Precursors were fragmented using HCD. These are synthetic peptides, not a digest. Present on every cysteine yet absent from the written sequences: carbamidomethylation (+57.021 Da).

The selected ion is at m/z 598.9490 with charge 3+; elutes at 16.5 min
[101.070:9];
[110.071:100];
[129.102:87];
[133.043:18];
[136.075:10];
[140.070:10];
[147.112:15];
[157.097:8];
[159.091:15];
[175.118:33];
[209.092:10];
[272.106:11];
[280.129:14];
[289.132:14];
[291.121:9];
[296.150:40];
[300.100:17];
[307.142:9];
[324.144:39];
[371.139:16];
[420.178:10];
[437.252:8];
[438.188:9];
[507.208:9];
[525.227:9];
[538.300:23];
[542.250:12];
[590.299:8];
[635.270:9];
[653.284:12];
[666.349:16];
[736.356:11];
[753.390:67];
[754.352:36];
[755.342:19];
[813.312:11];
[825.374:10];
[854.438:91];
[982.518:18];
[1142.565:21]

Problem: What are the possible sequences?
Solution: {"HWNSQCKTSQTYVR": "almost certain"}

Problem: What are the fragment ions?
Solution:
  101.070 imm Q
  110.071 imm H
  133.043 imm C(cam)
  136.075 imm Y
  159.091 imm W
  175.118 y1
  289.132 int(CK)
  296.150 a2
  324.144 b2
  420.178 b3-H2O
  437.252 y3
  438.188 b3
  507.208 b4-H2O
  525.227 b4
  538.300 y4
  635.270 b5-H2O
  653.284 b5
  666.349 y5
  736.356 y12²⁺
  753.390 y6
  813.312 b6
  854.438 y7
  982.518 y8
  1142.565 y9